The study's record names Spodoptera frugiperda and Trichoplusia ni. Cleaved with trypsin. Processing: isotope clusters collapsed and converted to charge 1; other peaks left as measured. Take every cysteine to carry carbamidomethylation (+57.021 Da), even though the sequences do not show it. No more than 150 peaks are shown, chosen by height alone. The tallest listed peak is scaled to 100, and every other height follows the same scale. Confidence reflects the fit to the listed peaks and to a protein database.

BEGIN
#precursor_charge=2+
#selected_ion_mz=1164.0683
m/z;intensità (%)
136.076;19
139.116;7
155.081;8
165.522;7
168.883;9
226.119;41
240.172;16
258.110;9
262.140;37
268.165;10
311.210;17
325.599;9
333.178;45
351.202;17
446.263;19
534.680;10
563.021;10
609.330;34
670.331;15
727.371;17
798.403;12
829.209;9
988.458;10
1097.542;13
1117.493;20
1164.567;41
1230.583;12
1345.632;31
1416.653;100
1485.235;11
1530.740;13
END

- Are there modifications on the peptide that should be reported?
  No.

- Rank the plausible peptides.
  APGLTTEQIADIEESYYIADK, 0.99

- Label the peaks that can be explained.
  1416.653 = y12 | 333.178 = y3 | 226.119 = b3 | 262.140 = y2 | 609.330 = y5 | 1345.632 = y11 | 1117.493 = y9 | 136.076 = Y immonium | 446.263 = y4 | 670.331 = b7 | 1097.542 = b11 | 798.403 = b8 | 1230.583 = y10 | 988.458 = y8 | 268.165 = int PGL | 258.110 = int EQ | 155.081 = int PG

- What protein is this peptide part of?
  Glutathione S-transferase 1-like (LOC113494907, A0A7E5VLP0, Trichoplusia ni), residues 123 to 143.